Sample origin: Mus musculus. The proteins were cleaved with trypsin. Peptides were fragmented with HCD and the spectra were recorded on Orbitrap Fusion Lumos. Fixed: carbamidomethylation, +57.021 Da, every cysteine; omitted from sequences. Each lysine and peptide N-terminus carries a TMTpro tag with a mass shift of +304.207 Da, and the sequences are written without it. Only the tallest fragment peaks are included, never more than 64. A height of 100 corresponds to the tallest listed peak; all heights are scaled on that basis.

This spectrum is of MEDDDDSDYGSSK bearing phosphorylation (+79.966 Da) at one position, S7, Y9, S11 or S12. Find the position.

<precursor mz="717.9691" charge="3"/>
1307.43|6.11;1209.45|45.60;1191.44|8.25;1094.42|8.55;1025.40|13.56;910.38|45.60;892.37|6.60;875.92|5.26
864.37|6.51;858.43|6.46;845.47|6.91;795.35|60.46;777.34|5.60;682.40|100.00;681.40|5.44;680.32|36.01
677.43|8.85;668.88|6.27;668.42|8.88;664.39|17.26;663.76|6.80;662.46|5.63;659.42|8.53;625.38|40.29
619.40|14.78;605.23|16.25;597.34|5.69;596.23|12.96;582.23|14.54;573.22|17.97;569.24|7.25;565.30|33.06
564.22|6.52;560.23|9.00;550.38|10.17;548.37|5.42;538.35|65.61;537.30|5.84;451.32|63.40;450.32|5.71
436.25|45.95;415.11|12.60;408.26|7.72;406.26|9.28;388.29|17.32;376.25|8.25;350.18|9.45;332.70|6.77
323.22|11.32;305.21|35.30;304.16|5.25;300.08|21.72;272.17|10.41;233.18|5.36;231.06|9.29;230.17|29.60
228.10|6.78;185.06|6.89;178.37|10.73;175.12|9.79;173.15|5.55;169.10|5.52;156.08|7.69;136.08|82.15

Fits S7, not Y9: y5 at 845.47 and b8 at 1307.43. The ions y3 at 625.38, y4 at 682.40 and y5 at 845.47 fit S7 and not S11. Putting the modification on S7 matches y2 at 538.35, y3 at 625.38 and y4 at 682.40; putting it on S12 does not. The site is S7, that is, MEDDDDS[+79.9663]DYGSSK.

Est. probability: 99%
Fragment matches:
- 136.08: Y immonium
- 231.06: int. DD
- 305.21: tag ion
- 332.70: y4-18^2+
- 408.26: a1
- 436.25: b1
- 451.32: y1
- 537.30: a2
- 538.35: y2
- 565.30: b2
- 625.38: y3
- 664.39: y4-18
- 680.32: b3
- 682.40: y4
- 777.34: b4-18
- 795.35: b4
- 845.47: y5
- 892.37: b5-18
- 910.38: b5
- 1025.40: b6
- 1094.42: b7-98
- 1209.45: b8-98
- 1307.43: b8